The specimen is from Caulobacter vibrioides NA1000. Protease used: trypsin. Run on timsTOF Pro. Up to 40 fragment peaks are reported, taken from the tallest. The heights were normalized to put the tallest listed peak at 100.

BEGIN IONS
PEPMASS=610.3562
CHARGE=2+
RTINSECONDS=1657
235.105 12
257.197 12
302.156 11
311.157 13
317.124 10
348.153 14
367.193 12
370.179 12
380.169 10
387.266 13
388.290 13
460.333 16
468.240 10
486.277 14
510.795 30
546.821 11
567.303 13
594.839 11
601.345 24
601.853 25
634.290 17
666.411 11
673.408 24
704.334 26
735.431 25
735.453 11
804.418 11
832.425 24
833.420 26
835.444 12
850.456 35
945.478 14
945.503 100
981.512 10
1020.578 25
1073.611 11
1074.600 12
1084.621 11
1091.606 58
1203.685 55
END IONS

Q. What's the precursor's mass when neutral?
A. 1218.698 Da, where the mass equals 2 times (m/z − 1.00728).

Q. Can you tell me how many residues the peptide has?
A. The peptide is 11 residues long.

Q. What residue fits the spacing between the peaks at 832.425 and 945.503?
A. Peak-to-peak difference 113.078; matches leucine or isoleucine (L/I), residue mass 113.084.

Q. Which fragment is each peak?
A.
388.290 y3
735.431 y6
850.456 y7
1020.578 y9
510.795 y9^2+
1091.606 y10
832.425 b8
945.503 b9
1073.611 b10
257.197 y2-H2O
1074.600 y10-NH3
468.240 b5-NH3
804.418 a8
601.345 precursor-H2O^2+
601.853 precursor-NH3^2+
348.153 internal FEA

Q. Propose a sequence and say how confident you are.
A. KAGLDFEALKK
ID confidence: 99%

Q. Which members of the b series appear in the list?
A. b8, b9 and b10.

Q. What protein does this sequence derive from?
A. M28-family zinc peptidase (CCNA_03205, A0A0H3CE84), residues 257 to 267.

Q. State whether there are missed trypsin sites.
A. Yes: after K1 and K10 (2 in all).

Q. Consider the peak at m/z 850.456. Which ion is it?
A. m/z 850.456 = y7; the last 7 residues (DFEALKK), charge 1+.